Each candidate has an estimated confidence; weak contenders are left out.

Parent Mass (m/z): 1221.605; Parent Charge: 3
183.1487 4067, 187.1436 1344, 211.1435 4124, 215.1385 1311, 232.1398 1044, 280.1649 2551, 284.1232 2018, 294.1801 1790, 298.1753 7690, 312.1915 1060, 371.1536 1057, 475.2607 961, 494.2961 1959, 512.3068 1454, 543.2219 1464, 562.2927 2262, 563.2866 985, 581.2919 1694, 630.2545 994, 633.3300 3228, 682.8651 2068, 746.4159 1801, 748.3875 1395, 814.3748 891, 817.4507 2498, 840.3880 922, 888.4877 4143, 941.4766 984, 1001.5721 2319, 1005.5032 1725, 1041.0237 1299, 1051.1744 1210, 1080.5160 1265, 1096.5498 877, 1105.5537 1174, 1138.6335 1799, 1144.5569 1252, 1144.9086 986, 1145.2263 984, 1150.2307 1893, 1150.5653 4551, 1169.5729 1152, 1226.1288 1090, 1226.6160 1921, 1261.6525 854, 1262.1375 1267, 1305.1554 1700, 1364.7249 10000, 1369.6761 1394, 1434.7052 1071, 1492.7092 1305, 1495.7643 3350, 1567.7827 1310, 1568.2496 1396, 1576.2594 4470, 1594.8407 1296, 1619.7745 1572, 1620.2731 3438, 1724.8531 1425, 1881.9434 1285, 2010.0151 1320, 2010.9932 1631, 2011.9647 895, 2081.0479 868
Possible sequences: {"LTPLSPADMQSALEQAGAGTEVMPEHLAALASGSVGR": "99%"}
Modified residues: none | Chemical formula: C155H256N44O54S2 | Explained intensity: 82% | Bond coverage: 22 of 36 | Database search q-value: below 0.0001 | Species: Ruegeria pomeroyi | Measured neutral mass: 3661.793 Da | Residues whose order the peaks leave open: L1-T2, P6-D8, M9-Q10, S11-L13, E14-Q15, G17-A18, G19-E21, P24-E25, G33-V35, G36-R37
Peak annotations: 232.1398: y_2 +GR | 475.2607: y_5 +GSV | 562.2927: y_6 +S | 633.3300: y_7 +A | 746.4159: y_8 +L | 817.4507: y_9 +A | 888.4877: y_10 +A | 1001.5721: y_11 +L | 1138.6335: y_12 +H | 1364.7249: y_14 +PE | 682.8651: y_14++ | 1495.7643: y_15 +M | 748.3875: y_15++ | 1594.8407: y_16 +V | 1881.9434: y_19 +GTE | 941.4766: y_19++ | 2010.0151: y_21 +GA | 1005.5032: y_21++ | 2081.0479: y_22 +A | 1041.0237: y_22++ | 1169.5729: y_24++ +EQ | 1305.1554: y_27++ +SAL | 1434.7052: y_29++ +MQ | 1576.2594: y_32++ +PAD | 1619.7745: y_33++ +S | 1724.8531: y_35++ +PL | 1150.2307: y_35+++ | 215.1385: b_2 +LT | 312.1915: b_3 +P | 512.3068: b_5 +LS | 1096.5498: y_23-NH3++ | 294.1801: b_3-H2O | 494.2961: b_5-H2O | 187.1436: a_2 | 183.1487: int(PL-CO) | 211.1435: int(PL) | 280.1649: int(PLS-H2O) | 284.1232: int(PAD) | 298.1753: int(PLS) | 371.1536: int(SPAD) | 543.2219: int(PADMQ) | 581.2919: int(PLSPAD) | 630.2545: int(PADMQS) | 1150.5653: y_35+++ isotope | 1620.2731: y_33++ isotope

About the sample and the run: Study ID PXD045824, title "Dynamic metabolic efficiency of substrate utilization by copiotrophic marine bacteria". The study's record names Alteromonas macleodii and Ruegeria pomeroyi DSS-3. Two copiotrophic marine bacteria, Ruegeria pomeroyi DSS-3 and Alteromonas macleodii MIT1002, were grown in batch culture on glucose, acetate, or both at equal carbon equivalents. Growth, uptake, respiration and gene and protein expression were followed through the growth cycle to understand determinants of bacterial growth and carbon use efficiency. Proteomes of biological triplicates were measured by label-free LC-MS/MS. Sample conditions: strain: DSS-3; material: cells; medium: glucose + acetate. Cleaved with trypsin. Recorded on Orbitrap Fusion.